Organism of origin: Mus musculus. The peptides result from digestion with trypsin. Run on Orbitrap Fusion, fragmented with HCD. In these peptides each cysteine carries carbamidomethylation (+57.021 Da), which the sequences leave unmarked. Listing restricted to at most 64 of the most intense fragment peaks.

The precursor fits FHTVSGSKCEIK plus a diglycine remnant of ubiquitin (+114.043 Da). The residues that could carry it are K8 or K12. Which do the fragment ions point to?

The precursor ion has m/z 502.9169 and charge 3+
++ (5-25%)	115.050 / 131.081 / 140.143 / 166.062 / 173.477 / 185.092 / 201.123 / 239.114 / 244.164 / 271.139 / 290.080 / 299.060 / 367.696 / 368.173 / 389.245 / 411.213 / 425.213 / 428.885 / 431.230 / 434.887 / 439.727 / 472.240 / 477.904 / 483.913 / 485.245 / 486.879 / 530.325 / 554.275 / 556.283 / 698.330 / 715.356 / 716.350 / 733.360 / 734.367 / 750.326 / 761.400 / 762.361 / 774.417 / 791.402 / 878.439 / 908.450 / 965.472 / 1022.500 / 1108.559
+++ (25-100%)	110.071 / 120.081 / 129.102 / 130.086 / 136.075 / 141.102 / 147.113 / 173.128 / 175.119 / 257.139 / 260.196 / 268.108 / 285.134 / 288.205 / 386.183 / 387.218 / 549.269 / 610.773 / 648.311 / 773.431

Modification at K8 explains y1 at 147.113, y2 at 260.196 and y4 at 549.269; modification at K12 does not. The modified residue is K8: FHTVSGSK[+114.0429]CEIK.

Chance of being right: 0.99
Peak labels:
ion	m/z
y1	147.11
y2	260.20
y3	389.25
y4	549.27
y5	791.40
y6	878.44
y6(2+)	439.73
y8	1022.50
b2	285.13
b3	386.18
b4	485.25
b7	716.35
y1-H2O	129.10
y1-NH3	130.09
b3-H2O	368.17
b5-H2O	554.28
b7-H2O	698.33
a2	257.14
int TV-CO	173.13
int TV	201.12
int HT	239.11
int CE	290.08
int HTVS	425.21
H immonium	110.07
F immonium	120.08